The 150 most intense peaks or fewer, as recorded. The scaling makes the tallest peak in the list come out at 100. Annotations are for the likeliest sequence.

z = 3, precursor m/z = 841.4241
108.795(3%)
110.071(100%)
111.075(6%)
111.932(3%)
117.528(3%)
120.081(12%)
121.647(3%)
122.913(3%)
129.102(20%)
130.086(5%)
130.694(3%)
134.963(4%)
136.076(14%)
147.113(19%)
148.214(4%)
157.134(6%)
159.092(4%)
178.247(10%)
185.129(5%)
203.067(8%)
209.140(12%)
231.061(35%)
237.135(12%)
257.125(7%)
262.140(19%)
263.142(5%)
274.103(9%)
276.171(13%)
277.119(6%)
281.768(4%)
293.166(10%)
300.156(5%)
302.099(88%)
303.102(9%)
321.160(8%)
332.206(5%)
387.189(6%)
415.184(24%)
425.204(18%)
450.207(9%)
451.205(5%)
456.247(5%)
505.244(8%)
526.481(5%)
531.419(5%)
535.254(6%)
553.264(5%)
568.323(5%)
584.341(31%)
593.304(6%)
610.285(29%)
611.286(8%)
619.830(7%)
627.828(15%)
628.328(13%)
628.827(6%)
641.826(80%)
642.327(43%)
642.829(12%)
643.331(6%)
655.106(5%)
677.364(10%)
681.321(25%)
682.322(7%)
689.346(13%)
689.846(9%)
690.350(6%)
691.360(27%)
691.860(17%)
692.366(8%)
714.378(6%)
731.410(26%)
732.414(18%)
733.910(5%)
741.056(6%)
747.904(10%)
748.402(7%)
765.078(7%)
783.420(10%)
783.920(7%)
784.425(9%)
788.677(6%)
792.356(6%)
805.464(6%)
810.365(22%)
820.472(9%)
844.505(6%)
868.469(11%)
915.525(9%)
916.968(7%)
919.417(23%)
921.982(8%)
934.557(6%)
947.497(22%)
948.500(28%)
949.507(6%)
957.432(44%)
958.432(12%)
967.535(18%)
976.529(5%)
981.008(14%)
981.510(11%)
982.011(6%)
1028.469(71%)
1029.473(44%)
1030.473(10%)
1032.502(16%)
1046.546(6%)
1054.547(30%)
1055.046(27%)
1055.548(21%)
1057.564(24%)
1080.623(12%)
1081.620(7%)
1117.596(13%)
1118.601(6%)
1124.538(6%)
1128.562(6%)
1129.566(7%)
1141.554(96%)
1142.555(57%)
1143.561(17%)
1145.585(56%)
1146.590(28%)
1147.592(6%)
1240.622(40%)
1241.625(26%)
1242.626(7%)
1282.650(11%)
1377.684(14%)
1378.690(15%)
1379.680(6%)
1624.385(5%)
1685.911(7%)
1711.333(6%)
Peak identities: y1 at 147.113, y2 at 262.140, y3 at 425.204, y4 at 553.264, y5 at 610.285, y6 at 681.321, y7 at 810.365, y8 at 957.432, y9 at 1028.469, y10 at 1141.554, y11 at 1240.622, y12 at 1377.684, y12 2+ at 689.346, y16 2+ at 916.968, y17 2+ at 981.008, y18 2+ at 1054.547, y19 3+ at 741.056, b2 at 231.061, b3 at 302.099, b4 at 415.184, b8 at 919.417, b9 at 1032.502, b10 at 1145.585, b11 at 1282.650, b11 2+ at 641.826, b12 2+ at 691.360, b13 2+ at 747.904, b14 2+ at 783.420, y1-H2O at 129.102, y1-NH3 at 130.086, y4-H2O at 535.254, y7-H2O at 792.356, y10-NH3 at 1124.538, b10-NH3 at 1128.562, a2 at 203.067, a3 at 274.103, a4 at 387.189, a10 at 1117.596, int(AI-CO) at 157.134, int(AI) at 185.129, int(HV-CO) at 209.140, int(HV) at 237.135, int(AGQ) at 257.125, int(FK) at 276.171, int(FE) at 277.119, int(DAI) at 300.156, int(NDLL) at 456.247, int(FKND) at 505.244, immonium H at 110.071, immonium F at 120.081, immonium Y at 136.076, immonium H M+1 at 111.075, y2 M+1 at 263.142, b3 M+1 at 303.102, y5 M+1 at 611.286, b11 2+ M+1 at 642.327, b11 2+ M+2 at 642.829, b11 2+ M+3 at 643.331, y6 M+1 at 682.322, y12 2+ M+1 at 689.846, y12 2+ M+2 at 690.350, b12 2+ M+1 at 691.860, b12 2+ M+2 at 692.366, b13 2+ M+1 at 748.402, b14 2+ M+1 at 783.920, b14 2+ M+2 at 784.425, y8 M+1 at 958.432, y17 2+ M+1 at 981.510, y17 2+ M+2 at 982.011, y9 M+1 at 1029.473, y9 M+2 at 1030.473, y18 2+ M+1 at 1055.046, y18 2+ M+2 at 1055.548, a10 M+1 at 1118.601, b10-NH3 M+1 at 1129.566, y10 M+1 at 1142.555, y10 M+2 at 1143.561, b10 M+1 at 1146.590, b10 M+2 at 1147.592, y11 M+1 at 1241.625, y11 M+2 at 1242.626, y12 M+1 at 1378.690
Ranked matches:
  DDAIFKNDLLHVIAFEAGQYDK: 0.99
Elemental formula: C115H172N28O36
Calculated monoisotopic mass: 2521.2489 Da
Mass error: +0.6 ppm
Order taken from the database: N7-D8

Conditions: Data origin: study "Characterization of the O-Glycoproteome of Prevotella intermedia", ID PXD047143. Species of origin: Prevotella intermedia ATCC 25611 = DSM 20706. Sample details: strain: ATCC 25611. The proteins were cleaved with trypsin. Measured on Orbitrap Fusion Lumos.